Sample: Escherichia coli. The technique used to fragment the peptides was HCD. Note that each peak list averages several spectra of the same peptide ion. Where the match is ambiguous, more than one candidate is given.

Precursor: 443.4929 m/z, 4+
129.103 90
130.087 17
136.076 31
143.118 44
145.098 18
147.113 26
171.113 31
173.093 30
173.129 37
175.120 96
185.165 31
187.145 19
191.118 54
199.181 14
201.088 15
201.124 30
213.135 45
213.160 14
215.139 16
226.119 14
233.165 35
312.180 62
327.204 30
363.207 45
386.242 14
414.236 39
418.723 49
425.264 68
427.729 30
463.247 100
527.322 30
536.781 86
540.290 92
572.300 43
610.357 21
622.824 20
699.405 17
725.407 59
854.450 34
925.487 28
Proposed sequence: DKGLLTAFAEGKDIHR
Estimated confidence: 99%
Could also be: none
Mods: none
Monoisotopic mass: 1769.9424 Da
Share of listed intensity explained: 74%
From protein: DNA polymerase I (polA, P00582)
Taxon: Escherichia coli
Fragment matches:
129.103 90 unassigned
130.087 17 unassigned
136.076 31 unassigned
143.118 44 int GL-CO
145.098 18 int TA-CO
147.113 26 unassigned
171.113 31 int GL
173.093 30 int TA
173.129 37 unassigned
175.120 96 y1
185.165 31 unassigned
187.145 19 int LT-CO
191.118 54 unassigned
199.181 14 unassigned
201.088 15 int AE
201.124 30 unassigned
213.135 45 y3^2
213.160 14 unassigned
215.139 16 int LT
226.119 14 b2-H2O
233.165 35 unassigned
312.180 62 y2
327.204 30 unassigned
363.207 45 y6^2
386.242 14 a4
414.236 39 b4
418.723 49 y7-H2O^2
425.264 68 y3
427.729 30 y7^2
463.247 100 y8^2
527.322 30 b5
536.781 86 y9^2
540.290 92 y4
572.300 43 y10^2
610.357 21 b6-H2O
622.824 20 y11^2
699.405 17 b7
725.407 59 y6
854.450 34 y7
925.487 28 y8